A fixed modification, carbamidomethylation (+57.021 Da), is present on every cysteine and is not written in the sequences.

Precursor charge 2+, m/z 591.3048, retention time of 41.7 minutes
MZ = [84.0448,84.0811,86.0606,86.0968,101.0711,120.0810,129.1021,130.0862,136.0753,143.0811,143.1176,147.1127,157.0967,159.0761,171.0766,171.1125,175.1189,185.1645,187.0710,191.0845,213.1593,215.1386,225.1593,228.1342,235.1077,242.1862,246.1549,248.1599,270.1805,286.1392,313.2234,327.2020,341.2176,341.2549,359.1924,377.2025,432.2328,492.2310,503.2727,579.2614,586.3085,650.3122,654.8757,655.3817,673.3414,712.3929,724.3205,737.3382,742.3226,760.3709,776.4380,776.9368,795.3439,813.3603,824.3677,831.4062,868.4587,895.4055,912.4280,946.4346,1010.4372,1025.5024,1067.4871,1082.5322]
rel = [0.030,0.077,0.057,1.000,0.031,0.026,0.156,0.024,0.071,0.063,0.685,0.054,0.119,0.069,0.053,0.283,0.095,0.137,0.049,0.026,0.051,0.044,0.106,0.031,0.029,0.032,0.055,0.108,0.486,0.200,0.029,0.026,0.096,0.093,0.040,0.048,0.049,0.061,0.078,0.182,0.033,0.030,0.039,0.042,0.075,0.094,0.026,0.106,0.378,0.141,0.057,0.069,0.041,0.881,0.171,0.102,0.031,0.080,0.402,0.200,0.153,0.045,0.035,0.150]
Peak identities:
84.0448 E-H2O immonium
84.0811 K-NH3 immonium
86.0968 L/I immonium
129.1021 a2
130.0862 y1-NH3
136.0753 Y immonium
143.1176 internal GL-CO
147.1127 y1
157.0967 b2
171.1125 internal GL
185.1645 internal LV-CO
213.1593 internal LV
235.1077 internal AY
242.1862 a3
248.1599 y2
270.1805 b3
341.2176 internal GLVA
359.1924 y3-H2O
377.2025 y3
492.2310 y4
579.2614 y5
742.3226 y6
795.3439 y7-H2O
813.3603 y7
895.4055 y8-NH3
912.4280 y8
1082.5322 y10
Hits:
- VGLVAYSN(+0.98)ETK [99%]
Modifications: deamidation on N8
Bond coverage: 10 of 10
Species: Homo sapiens

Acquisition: Origin (species): Homo sapiens. Recorded for this sample: material: lung tissue; clinical group: lung adenocarcinoma tumor; method: nanoLC-MS/MS, Q Exactive Plus, data-dependent, label-free. Enzyme used for proteolysis: trypsin. MS2 fragmentation method: HCD.